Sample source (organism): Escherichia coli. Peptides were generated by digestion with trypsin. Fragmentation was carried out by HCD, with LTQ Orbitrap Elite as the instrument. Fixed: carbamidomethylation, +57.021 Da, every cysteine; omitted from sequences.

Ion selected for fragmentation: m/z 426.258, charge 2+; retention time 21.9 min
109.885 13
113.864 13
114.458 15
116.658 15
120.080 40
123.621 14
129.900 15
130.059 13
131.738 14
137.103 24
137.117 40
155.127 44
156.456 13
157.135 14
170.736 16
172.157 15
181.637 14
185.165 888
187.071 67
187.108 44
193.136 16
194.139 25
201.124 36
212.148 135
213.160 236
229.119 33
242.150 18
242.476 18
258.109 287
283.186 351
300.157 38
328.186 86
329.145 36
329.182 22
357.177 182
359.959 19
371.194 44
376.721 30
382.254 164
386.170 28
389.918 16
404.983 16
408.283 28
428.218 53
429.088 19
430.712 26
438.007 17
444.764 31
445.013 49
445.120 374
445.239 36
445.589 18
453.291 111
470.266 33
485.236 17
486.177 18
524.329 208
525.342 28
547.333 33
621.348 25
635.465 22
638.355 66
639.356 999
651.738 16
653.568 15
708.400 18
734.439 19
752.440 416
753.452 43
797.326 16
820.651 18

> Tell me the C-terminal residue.
K, that is, lysine.

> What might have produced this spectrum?
VLDAAVAGK(+8.01), almost certain

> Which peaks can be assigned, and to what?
{"137.117": "y1-H2O", "155.127": "y1", "185.165": "a2", "187.071": "int DA", "194.139": "y2-H2O", "201.124": "int LD-CO", "212.148": "y2", "213.160": "b2", "229.119": "int LD", "242.150": "int AAV", "258.109": "int DAA", "283.186": "y3", "300.157": "int LDA", "328.186": "b3", "357.177": "int DAAV", "371.194": "int LDAA", "376.721": "y8 2+", "382.254": "y4", "453.291": "y5", "470.266": "b5", "524.329": "y6", "621.348": "y7-H2O", "639.356": "y7", "752.440": "y8"}

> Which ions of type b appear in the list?
b2, b3 and b5.

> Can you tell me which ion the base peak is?
mz=639.356; ion=y7; description=the last 7 residues (DAAVAGK), charge 1+

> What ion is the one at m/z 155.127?
Ion: y1. m/z: 155.127. Corresponds to the last residue (K), charge 1+.